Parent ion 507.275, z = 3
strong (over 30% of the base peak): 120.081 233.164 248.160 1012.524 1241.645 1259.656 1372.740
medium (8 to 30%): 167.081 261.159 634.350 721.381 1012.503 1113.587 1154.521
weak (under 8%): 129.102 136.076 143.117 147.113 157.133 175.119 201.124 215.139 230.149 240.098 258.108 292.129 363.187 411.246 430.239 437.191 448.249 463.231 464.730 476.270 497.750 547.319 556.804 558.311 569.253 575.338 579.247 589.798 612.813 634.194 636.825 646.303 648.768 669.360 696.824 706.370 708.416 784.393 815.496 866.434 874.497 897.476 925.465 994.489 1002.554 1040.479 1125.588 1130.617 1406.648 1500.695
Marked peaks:
- y1 +K, 147.113
- y2 +T, 248.160
- y3 +D, 363.187
- y4 +L, 476.270
- y5 +V, 575.338
- y7 +NK[Carbamidomethyl], 874.497
- y8 +Q, 1002.554
- y9 +Q, 1130.617
- y10 +E, 1259.656
- y11 +L, 1372.740
- b2 +FL, 261.159
- b10++, 636.825
- y1-H2O, 129.102
- y2-H2O, 230.149
- y5-NH3, 558.311
- y9-NH3, 1113.587
- y9-H2O++, 556.804
- y10-H2O, 1241.645
- b7-NH3++, 464.730
- a2, 233.164
- internal EQ-H2O, 240.098
- internal EQ, 258.108
- imm. F, 120.081
Candidate peptides:
1) FLEQQNK[Carbamidomethyl]VLDTK (confidence 75%)
Measured neutral mass: 1518.803 Da

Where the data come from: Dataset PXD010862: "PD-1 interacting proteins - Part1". Biological source: Mus musculus. Experimental condition: material: CD4+ effector T cells; extract: Strep-Tactin affinity purification of PD-1 complexes. Proteolysis: trypsin. MS used: Orbitrap Fusion Lumos. Multiply charged fragments may be listed at their singly charged m/z, since the data were charge-deconvoluted.